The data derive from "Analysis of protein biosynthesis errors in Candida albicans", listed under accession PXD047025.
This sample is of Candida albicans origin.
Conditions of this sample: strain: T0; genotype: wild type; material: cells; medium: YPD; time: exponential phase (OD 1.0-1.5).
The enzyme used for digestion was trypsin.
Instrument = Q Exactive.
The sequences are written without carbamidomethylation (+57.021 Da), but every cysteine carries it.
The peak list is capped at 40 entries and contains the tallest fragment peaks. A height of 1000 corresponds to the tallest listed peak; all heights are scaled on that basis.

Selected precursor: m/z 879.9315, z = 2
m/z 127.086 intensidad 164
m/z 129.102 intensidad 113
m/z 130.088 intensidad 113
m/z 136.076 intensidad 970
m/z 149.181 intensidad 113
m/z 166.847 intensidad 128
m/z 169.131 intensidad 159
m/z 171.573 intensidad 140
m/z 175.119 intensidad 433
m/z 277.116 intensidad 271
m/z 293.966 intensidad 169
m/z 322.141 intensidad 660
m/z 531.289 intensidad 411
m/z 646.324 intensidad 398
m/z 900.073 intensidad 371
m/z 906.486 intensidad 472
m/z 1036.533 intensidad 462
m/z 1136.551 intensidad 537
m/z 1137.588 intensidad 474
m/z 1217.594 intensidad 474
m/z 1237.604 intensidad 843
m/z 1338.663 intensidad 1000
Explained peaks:
  136.076 imm(Y)
  175.119 y1
  322.141 b3
  531.289 y5
  646.324 y6
  906.486 y8
  1136.551 y10
  1237.604 y11
  1338.663 y12
Rank 1: SAYVTTTEFLDAVADR
Est. probability: 0.99
Competing matches: none in contention
Modifications: none
Elemental formula: C77H119N19O28
Mass error: +0.7 ppm
Explained intensity: 64%
Protein's organism: Candida albicans
Observed mass: 1757.848 Da
Stretches of unproven order: S1-Y3, T7-E8, F9-L10, A12-D15